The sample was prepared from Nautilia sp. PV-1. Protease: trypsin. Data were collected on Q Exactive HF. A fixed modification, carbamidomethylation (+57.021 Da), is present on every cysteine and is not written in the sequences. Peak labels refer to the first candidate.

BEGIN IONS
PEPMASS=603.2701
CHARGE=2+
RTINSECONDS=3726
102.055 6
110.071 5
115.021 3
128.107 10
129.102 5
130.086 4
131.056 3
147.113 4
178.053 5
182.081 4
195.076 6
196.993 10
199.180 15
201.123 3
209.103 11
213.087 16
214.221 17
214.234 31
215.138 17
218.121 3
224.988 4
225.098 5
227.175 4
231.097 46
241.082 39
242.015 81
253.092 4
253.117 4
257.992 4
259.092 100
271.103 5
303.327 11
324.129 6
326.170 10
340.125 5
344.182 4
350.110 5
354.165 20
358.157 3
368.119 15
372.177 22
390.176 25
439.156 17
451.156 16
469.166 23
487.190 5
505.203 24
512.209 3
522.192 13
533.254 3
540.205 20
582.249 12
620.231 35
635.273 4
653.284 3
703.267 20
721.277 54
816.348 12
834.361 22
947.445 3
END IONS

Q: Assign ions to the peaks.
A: a1 102.055 | H immonium 110.071 | y1 182.081 | internal-IL-CO 199.180 | internal-HA 209.103 | internal-LT 215.138 | internal-DH-CO 225.098 | internal-IL 227.175 | a2 231.097 | b2-H2O 241.082 | internal-DH 253.092 | y2 253.117 | b2 259.092 | internal-DHA 324.129 | a3 344.182 | b3-H2O 354.165 | internal-DDH 368.119 | b3 372.177 | y3 390.176 | internal-DDHA 439.156 | internal-TDDH 469.166 | y4-H2O 487.190 | y4 505.203 | y5 620.231 | y6-H2O 703.267 | y6 721.277 | y7 834.361 | y8 947.445

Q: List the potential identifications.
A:
- EEILTDDHAY, 0.99

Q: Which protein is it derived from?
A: Cytochrome bd oxidase subunit II (NAMH_0092, B9L7C1, Nautilia profundicola), residues 389 to 398.

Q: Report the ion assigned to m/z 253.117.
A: The signal at m/z 253.117 is annotated y2: the last 2 residues (AY), charge 1+.

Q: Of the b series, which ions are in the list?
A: b2 and b3.